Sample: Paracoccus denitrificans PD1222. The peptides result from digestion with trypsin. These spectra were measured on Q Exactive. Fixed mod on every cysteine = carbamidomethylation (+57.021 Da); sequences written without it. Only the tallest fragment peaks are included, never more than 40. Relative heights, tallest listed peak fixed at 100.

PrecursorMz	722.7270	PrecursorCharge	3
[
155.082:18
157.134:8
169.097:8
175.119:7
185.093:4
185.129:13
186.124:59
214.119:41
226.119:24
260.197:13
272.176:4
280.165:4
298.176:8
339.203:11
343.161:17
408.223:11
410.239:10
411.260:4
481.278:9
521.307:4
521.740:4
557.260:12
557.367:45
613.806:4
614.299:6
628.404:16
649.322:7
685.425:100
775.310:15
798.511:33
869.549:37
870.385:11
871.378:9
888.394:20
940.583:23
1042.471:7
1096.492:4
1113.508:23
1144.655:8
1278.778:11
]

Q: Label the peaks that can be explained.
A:
260.20: y(2)
557.37: y(5)
628.40: y(6)
685.43: y(7)
798.51: y(8)
869.55: y(9)
940.58: y(10)
1278.78: y(14)
214.12: b(2)
343.16: b(3)
775.31: b(7)
888.39: b(8)
1042.47: b(10)
1113.51: b(11)
870.39: b(8)-18
871.38: b(8)-17
186.12: a(2)
155.08: internal PG
157.13: internal AL-28
169.10: internal AP
185.09: internal PS
185.13: internal AL
226.12: internal PGA
280.17: internal PSI-18
298.18: internal PSI
339.20: internal LPGA
410.24: internal PGALA
411.26: internal PSIL
481.28: internal PGALAA

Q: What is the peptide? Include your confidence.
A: NVETESDLPGALAALGAPSILK
Match confidence: confident

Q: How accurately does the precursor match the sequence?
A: Compared with the calculated m/z (722.7266), the error amounts to +0.6 ppm.

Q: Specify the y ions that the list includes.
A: y2, y5, y6, y7, y8, y9, y10 and y14.

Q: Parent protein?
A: N5-carboxyaminoimidazole ribonucleotide synthase (purK, A1B449), residues 124 to 145.

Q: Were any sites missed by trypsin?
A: The peptide contains none.